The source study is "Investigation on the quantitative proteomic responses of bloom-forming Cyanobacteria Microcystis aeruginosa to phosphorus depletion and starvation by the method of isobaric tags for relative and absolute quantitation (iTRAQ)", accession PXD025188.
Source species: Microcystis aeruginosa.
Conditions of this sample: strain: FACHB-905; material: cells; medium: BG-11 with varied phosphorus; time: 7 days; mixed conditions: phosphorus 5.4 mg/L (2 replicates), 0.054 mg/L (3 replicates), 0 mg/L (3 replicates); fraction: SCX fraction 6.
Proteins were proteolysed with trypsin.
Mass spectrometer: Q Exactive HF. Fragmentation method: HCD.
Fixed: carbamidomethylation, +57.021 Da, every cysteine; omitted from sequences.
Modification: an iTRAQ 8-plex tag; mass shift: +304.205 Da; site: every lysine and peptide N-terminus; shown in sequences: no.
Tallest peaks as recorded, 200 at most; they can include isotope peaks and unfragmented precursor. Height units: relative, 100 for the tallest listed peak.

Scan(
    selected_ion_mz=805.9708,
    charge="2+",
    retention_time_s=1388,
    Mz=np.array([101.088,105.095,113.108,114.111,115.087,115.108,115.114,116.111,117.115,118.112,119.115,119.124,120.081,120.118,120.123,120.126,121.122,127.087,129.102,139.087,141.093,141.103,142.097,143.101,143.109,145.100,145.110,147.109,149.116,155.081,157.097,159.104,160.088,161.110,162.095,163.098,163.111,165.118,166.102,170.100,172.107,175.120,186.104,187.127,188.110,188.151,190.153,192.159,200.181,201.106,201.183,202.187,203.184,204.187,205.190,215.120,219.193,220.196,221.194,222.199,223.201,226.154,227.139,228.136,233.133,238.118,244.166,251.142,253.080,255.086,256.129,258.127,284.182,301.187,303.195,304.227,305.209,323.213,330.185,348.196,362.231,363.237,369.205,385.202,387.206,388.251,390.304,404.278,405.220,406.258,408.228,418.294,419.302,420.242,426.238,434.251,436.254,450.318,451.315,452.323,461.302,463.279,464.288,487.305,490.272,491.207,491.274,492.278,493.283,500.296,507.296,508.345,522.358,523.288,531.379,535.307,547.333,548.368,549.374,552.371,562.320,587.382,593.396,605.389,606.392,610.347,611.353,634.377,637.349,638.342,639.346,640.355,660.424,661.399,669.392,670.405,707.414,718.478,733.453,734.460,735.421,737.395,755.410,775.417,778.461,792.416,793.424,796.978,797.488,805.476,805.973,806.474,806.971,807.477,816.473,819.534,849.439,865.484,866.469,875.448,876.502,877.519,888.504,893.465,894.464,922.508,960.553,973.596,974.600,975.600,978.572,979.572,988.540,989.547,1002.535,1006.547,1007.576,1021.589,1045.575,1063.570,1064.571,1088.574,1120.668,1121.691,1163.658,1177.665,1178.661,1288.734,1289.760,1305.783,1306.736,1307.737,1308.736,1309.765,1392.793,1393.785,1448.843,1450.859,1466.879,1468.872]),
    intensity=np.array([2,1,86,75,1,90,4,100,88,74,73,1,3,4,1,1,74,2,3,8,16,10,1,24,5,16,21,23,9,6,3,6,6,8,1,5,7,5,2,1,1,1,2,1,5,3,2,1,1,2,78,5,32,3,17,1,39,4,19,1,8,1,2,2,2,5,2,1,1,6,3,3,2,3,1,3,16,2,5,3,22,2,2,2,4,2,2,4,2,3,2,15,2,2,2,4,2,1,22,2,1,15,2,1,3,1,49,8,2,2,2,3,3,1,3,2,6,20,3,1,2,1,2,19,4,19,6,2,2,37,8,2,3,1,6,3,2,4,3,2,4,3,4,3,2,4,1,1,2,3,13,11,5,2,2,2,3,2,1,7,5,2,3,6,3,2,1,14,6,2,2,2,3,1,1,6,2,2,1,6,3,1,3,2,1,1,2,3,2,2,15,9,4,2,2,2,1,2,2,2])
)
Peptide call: GEFPGTLGPK
Assignment confidence: 99%
Modifications: only the fixed ones | Elemental formula: C60[13C]14H119N17[15N]2O20 | Mass error: -1.2 ppm | Backbone bonds with an ion: 8 of 9 | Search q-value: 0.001 | From protein: Phycobiliprotein ApcE (apcE, B0JW16) | Position in protein: 510-519 | Protein's organism: Microcystis aeruginosa | Order not fixed by the main ion series: P4-G5
Explained peaks: 451.315 y1; 548.368 y2; 605.389 y3; 718.478 y4; 973.596 y7; 487.305 y7^2+; 1120.668 y8; 362.231 b1; 491.274 b2; 638.342 b3; 792.416 b5; 893.465 b6; 1006.547 b7; 1063.570 b8; 587.382 y3-18; 875.448 b6-18; 988.540 b7-18; 463.279 a2; 610.347 a3; 805.973 p^2+; 238.118 internal-PGT-18; 256.129 internal-PGT; 523.288 internal-PGTLGP; 305.209 tag ion; 113.108 reporter; 114.111 reporter; 115.108 reporter; 115.114 reporter; 116.111 reporter; 117.115 reporter; 118.112 reporter; 119.115 reporter; 120.118 reporter; 121.122 reporter; 363.237 b1 13C; 452.323 y1 13C; 492.278 b2 13C; 493.283 b2 13C2; 549.374 y2 13C; 606.392 y3 13C; 611.353 a3 13C; 639.346 b3 13C; 793.424 b5 13C; 806.474 p^2+ 13C; 806.971 p^2+ 13C2; 807.477 p^2+ 13C3; 894.464 b6 13C; 974.600 y7 13C; 975.600 y7 13C2; 989.547 b7-18 13C; 1064.571 b8 13C